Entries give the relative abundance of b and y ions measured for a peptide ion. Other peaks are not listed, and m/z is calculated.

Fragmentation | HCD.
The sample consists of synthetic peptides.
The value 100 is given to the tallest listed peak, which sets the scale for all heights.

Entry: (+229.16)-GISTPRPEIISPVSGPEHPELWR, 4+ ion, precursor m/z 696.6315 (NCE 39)
(175.119 19) = y1;
(287.192 4) = b1;
(350.692 6) = y5++;
(361.198 5) = y2;
(400.276 4) = b2;
(419.222 13) = y6++;
(421.258 8) = b6++;
(474.282 16) = y3;
(487.308 3) = b3;
(532.270 3) = y8++;
(534.306 22) = b8++;
(560.780 5) = y9++;
(588.355 8) = b4;
(590.848 30) = b9++;
(603.325 6) = y4;
(647.390 16) = b10++;
(690.906 55) = b11++;
(695.383 5) = b18+++;
(700.378 100) = y5;
(739.432 6) = b12++;
(788.967 16) = b13++;
(832.483 18) = b14++;
(837.437 19) = y6;
(860.993 26) = b15++;
(909.520 3) = b16++;
(974.041 20) = b17++;
(1063.532 8) = y8;
(1120.553 6) = y9;
(1207.585 14) = y10

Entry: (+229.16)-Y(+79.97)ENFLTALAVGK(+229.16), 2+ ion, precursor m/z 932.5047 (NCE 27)
(376.276 28) = y1;
(433.297 100) = y2;
(473.200 14) = b1;
(532.366 49) = y3;
(602.242 24) = b2;
(603.403 55) = y4;
(716.285 12) = b3;
(716.487 28) = y5;
(787.524 28) = y6;
(863.354 19) = b4;
(888.572 40) = y7;
(976.438 31) = b5;
(1001.656 16) = y8;
(1077.486 11) = b6;
(1148.523 10) = b7;
(1261.607 28) = b8;
(1332.644 23) = b9;
(1391.810 5) = y11;
(1431.712 31) = b10

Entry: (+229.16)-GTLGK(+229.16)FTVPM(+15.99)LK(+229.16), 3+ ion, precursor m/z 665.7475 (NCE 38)
(287.192 6) = b1;
(367.228 12) = y4++;
(376.276 27) = y1;
(388.239 9) = b2;
(458.305 15) = b5++;
(489.360 21) = y2;
(501.323 7) = b3;
(531.839 21) = b6++;
(558.345 5) = b4;
(582.363 100) = b7++;
(631.897 98) = b8++;
(636.395 4) = y3;
(680.424 4) = b9++;
(719.449 2) = y8++;
(733.448 29) = y4;
(753.941 2) = b10++;
(810.483 2) = b11++;
(832.516 2) = y5;
(915.603 2) = b5;
(1062.671 4) = b6;
(1163.719 7) = b7;
(1262.787 8) = b8

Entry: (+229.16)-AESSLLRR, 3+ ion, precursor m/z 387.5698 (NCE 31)
(166.114 1) = y2++;
(175.119 100) = y1;
(222.656 8) = y3++;
(279.198 8) = y4++;
(301.207 19) = b1;
(322.714 4) = y5++;
(331.220 9) = y2;
(366.230 43) = y6++;
(430.250 43) = b2;
(430.751 11) = y7++;
(444.304 9) = y3;
(493.795 29) = b7++;
(517.282 33) = b3;
(604.314 55) = b4;
(717.398 19) = b5;
(731.452 2) = y6;
(830.482 7) = b6;
(860.495 1) = y7

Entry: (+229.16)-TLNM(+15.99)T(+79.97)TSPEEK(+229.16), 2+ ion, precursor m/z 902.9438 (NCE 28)
(331.218 31) = b1;
(376.276 49) = y1;
(444.302 38) = b2;
(505.318 34) = y2;
(558.345 28) = b3;
(634.361 4) = y3;
(705.380 13) = b4;
(731.414 94) = y4;
(818.446 51) = y5;
(886.394 4) = b5;
(919.493 100) = y6;
(1074.474 13) = b7;
(1100.507 5) = y7;
(1300.569 4) = b9;
(1361.586 9) = y9;
(1429.612 6) = b10

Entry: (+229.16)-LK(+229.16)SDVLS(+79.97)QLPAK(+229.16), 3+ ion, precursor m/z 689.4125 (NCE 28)
(272.686 8) = y3++;
(329.228 2) = y4++;
(343.254 1) = b1;
(350.760 1) = b2++;
(376.276 6) = y1;
(447.313 3) = y2;
(451.789 30) = b4++;
(501.323 11) = b5++;
(544.366 100) = y3;
(557.865 17) = b6++;
(705.394 3) = b8++;
(761.936 67) = b9++;
(785.508 7) = y5;
(810.462 1) = b10++;
(845.981 1) = b11++;
(862.492 1) = y11++;
(902.571 1) = b4;
(952.507 2) = y6;
(1001.640 1) = b5;
(1114.724 1) = b6;
(1164.659 2) = y8

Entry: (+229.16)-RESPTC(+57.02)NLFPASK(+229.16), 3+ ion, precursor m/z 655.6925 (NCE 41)
(258.161 1) = b2++;
(301.677 4) = b3++;
(316.202 9) = y4++;
(350.203 1) = b4++;
(376.276 20) = y1;
(386.271 6) = b1;
(400.727 5) = b5++;
(463.308 50) = y2;
(480.742 29) = b6++;
(515.314 2) = b2;
(534.345 45) = y3;
(537.764 87) = b7++;
(594.306 11) = b8++;
(602.346 3) = b3;
(631.398 100) = y4;
(667.840 1) = b9++;
(778.466 12) = y5;
(800.446 4) = b5;
(960.477 4) = b6;
(1074.520 24) = b7;
(1187.604 3) = b8

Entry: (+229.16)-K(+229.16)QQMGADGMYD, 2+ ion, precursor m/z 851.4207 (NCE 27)
(297.108 6) = y2;
(516.307 4) = b5++;
(551.826 8) = b6++;
(587.428 4) = b1;
(609.339 100) = b7++;
(637.850 28) = b8++;
(703.370 53) = b9++;
(715.487 2) = b2;
(784.902 36) = b10++;
(843.545 2) = b3;
(974.586 2) = b4;
(1031.607 1) = b5;
(1102.644 2) = b6;
(1217.671 1) = b7;
(1274.693 1) = b8;
(1405.733 1) = b9

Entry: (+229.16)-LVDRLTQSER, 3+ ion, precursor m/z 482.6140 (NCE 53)
(175.119 100) = y1;
(304.162 8) = y2;
(343.254 76) = b1;
(357.229 16) = b4++;
(391.194 14) = y3;
(442.323 21) = b2;
(445.246 2) = y7++;
(519.252 7) = y4;
(528.324 1) = b7++;
(557.350 30) = b3;
(620.300 11) = y5;
(733.384 6) = y6

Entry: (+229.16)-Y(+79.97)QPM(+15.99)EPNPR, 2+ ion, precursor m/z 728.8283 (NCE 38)
(175.119 12) = y1;
(272.172 52) = y2;
(386.215 2) = y3;
(473.200 29) = b1;
(483.267 100) = y4;
(601.258 48) = b2;
(612.310 16) = y5;
(698.311 4) = b3;
(845.347 4) = b4;
(856.398 7) = y7;
(974.389 9) = b5;
(984.457 2) = y8;
(1185.485 5) = b7

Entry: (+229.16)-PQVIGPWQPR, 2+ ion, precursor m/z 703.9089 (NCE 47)
(175.119 31) = y1;
(272.172 38) = y2;
(327.223 3) = b1;
(400.230 11) = y3;
(455.282 100) = b2;
(554.350 72) = b3;
(586.310 2) = y4;
(667.434 20) = b4;
(683.362 6) = y5;
(724.456 37) = b5;
(740.384 9) = y6;
(853.468 5) = y7;
(952.536 3) = y8;
(1080.595 2) = y9

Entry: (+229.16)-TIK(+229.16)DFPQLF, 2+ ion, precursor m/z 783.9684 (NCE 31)
(166.086 2) = y1;
(279.170 2) = y2;
(331.218 7) = b1;
(444.302 4) = b2;
(458.797 81) = b4++;
(504.282 12) = y4;
(532.331 32) = b5++;
(580.858 16) = b6++;
(644.887 100) = b7++;
(651.350 8) = y5;
(701.429 51) = b8++;
(801.560 3) = b3;
(916.587 37) = b4;
(1063.655 22) = b5;
(1123.635 4) = y7;
(1236.719 4) = y8;
(1288.767 4) = b7

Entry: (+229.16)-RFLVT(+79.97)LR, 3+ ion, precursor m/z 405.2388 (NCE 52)
(175.119 100) = y1;
(193.639 72) = b1++;
(267.173 22) = b2++;
(288.203 22) = y2;
(323.716 14) = b3++;
(373.250 3) = b4++;
(386.271 11) = b1;
(533.340 3) = b2;
(646.424 3) = b3